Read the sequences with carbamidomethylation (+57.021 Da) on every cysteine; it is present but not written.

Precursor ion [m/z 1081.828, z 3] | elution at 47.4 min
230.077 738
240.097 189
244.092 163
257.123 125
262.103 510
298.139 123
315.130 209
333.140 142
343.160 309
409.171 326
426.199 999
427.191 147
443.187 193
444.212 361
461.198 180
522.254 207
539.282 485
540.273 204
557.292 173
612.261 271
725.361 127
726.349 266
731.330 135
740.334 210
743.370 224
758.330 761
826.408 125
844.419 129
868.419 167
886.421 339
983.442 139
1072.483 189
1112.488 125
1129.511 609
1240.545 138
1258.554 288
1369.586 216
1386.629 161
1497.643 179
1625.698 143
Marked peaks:
b2	230.077
y2-H2O	244.092
int(QQ)	257.123
y2	262.103
int(PAE)	298.139
y3-H2O	315.130
y3	333.140
b3	343.160
b4-H2O	426.199
y4-H2O	443.187
b4	444.212
y4	461.198
b5-H2O	539.282
b5	557.292
int(PAEQAD)	612.261
b6-H2O	725.361
b6-NH3	726.349
b6	743.370
y7	758.330
b7-H2O	826.408
b7	844.419
y8-H2O	868.419
y8	886.421
y10	1072.483
y11-NH3	1112.488
y11	1129.511
y12-H2O	1240.545
y12	1258.554
y13-NH3	1369.586
y14-NH3	1497.643
y15-NH3	1625.698
Interpretation: DNLTLWTSDLQADQQQQEGGEKPAEQADQ
Match probability: 99%
PTMs: none; Theoretical neutral mass: 3242.4600 Da; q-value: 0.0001; Source protein: 14-3-3 protein (TGGT1_263090, A0A125YLJ3); Position in protein: 295-323; Protein's organism: Toxoplasma gondii; Observed mass: 3242.462 Da

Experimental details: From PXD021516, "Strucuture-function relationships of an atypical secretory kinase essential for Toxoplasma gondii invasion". Sample organism: Toxoplasma gondii GT1. Peptides were produced with trypsin as the protease. The mass spectrometer used for acquisition was Q Exactive Plus.